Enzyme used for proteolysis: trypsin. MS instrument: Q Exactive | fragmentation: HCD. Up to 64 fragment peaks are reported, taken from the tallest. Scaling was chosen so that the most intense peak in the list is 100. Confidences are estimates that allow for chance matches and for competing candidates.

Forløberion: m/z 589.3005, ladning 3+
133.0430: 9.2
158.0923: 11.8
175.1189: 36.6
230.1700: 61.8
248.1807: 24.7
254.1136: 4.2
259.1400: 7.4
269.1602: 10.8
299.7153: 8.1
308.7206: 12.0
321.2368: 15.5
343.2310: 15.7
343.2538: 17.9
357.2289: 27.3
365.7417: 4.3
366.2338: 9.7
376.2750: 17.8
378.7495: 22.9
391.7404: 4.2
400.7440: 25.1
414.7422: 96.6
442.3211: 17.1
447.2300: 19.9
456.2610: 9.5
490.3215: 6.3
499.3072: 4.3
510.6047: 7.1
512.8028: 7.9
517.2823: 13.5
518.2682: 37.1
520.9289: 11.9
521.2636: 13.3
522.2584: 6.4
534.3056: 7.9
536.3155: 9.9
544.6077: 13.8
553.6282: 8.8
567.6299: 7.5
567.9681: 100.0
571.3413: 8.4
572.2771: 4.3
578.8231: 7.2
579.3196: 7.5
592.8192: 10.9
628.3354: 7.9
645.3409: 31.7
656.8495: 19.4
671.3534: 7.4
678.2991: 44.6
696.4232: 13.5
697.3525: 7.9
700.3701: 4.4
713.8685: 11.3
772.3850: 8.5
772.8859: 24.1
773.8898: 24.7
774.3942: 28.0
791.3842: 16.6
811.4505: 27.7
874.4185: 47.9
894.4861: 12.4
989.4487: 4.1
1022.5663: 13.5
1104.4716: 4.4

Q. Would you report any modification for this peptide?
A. Yes, list a TMT 6/10/11-plex tag on the N-terminus, oxidation on M6 and carbamidomethylation on C8.

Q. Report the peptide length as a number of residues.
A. Residue count: 13.

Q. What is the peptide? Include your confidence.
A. (+229.16)-IVRDDM(+15.99)LC(+57.02)AGNTR
Match confidence: 99%
Runners-up: none

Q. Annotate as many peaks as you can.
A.
567.9681 → p-64^3
414.7422 → b5^2
230.1700 → cleaved tag
874.4185 → y8-64
678.2991 → y6
518.2682 → y5
175.1189 → y1
811.4505 → b5-17
357.2289 → b4^2
447.2300 → y4
343.2538 → b1
442.3211 → b2
791.3842 → y7
696.4232 → b4-17
158.0923 → y1-17
133.0430 → imm(C(cam))
299.7153 → b3^2
259.1400 → y2-17
1104.4716 → y10-64
989.4487 → y9-64

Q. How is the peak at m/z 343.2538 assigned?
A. What appears at m/z 343.2538 is b1, namely the first residue (I), charge 1+.

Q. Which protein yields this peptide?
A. Tryptase beta-2 (TPSB2, P20231), residues 204 to 216; the same sequence is also encoded elsewhere (other genes: 1).